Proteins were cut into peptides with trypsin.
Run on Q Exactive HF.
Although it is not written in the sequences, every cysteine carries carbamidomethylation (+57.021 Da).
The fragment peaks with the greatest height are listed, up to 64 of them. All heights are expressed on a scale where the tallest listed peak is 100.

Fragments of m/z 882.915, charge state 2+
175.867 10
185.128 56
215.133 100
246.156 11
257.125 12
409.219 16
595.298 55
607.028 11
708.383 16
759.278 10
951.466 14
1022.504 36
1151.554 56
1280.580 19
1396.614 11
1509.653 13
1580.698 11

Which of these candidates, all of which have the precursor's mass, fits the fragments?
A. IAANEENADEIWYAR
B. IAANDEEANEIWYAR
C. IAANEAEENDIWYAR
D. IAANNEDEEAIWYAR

Best fit: B
b and y ions matched: 7 for A, 11 for B, 7 for C and 7 for D.

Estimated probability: 0.99
What each peak is:
246.16	y2
409.22	y3
595.30	y4
708.38	y5
951.47	y7
1022.50	y8
1151.55	y9
1280.58	y10
1509.65	y12
1580.70	y13
185.13	b2
257.13	internal AAN